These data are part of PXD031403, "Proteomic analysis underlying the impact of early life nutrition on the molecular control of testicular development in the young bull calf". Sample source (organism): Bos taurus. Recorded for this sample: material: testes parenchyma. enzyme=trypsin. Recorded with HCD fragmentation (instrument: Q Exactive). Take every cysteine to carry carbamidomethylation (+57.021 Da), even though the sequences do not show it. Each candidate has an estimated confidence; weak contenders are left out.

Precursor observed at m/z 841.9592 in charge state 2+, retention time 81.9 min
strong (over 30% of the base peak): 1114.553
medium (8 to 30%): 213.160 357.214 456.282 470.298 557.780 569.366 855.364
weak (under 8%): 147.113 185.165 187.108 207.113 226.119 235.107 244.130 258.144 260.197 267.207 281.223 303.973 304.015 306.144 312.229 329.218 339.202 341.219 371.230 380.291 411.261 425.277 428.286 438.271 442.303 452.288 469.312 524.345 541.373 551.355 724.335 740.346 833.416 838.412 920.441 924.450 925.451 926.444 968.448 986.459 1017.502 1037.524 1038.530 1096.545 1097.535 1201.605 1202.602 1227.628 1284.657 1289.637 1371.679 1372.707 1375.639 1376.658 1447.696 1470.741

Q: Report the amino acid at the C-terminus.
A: Lysine (K).

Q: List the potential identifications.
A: VLVSGLPPSGSWQDLK (confidence 99%)

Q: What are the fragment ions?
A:
147.113  y1
185.165  a2
187.108  internal-VS
213.160  b2
226.119  internal-VSG-H2O
244.130  internal-VSG
258.144  internal-SGL
260.197  y2
312.229  b3
357.214  y3-H2O
428.286  a5
438.271  b5-H2O
456.282  b5
541.373  a6
551.355  b6-H2O
557.780  y10^2+
569.366  b6
833.416  y7
920.441  y8
1017.502  y9
1096.545  y10-H2O
1097.535  y10-NH3
1114.553  y10
1227.628  y11
1284.657  y12
1371.679  y13